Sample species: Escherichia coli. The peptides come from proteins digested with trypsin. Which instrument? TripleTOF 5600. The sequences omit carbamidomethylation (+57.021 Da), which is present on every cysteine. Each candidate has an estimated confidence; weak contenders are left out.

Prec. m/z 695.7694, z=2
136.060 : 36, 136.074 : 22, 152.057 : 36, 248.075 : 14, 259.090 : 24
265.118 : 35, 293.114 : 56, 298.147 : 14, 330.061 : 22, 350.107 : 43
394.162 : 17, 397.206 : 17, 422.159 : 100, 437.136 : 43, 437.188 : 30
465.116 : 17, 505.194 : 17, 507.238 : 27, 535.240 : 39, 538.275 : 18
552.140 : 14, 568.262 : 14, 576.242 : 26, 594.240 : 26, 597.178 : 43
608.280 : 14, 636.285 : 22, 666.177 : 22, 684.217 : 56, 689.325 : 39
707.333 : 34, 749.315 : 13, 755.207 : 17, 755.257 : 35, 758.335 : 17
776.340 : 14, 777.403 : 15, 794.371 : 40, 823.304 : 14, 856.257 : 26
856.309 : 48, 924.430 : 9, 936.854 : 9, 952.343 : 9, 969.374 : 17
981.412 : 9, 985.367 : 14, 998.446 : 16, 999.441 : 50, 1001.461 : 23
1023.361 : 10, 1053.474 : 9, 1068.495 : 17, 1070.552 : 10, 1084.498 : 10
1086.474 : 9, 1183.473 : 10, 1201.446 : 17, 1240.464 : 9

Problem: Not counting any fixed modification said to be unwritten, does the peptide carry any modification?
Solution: No.

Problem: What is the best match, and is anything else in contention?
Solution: YEEITASCSCGN
Estimated confidence: 99%

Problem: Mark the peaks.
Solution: Imm-Y = 136.074; a2 = 265.118; b2 = 293.114; y3 = 350.107; a3 = 394.162; b3 = 422.159; b4 = 535.240; y5 = 597.178; b5 = 636.285; y6 = 684.217; b6-H2O = 689.325; b6 = 707.333; y7 = 755.257; b7-H2O = 776.340; b7 = 794.371; y8 = 856.309; y9-NH3 = 952.343; y9 = 969.374; b10 = 1201.446; b11-H2O = 1240.464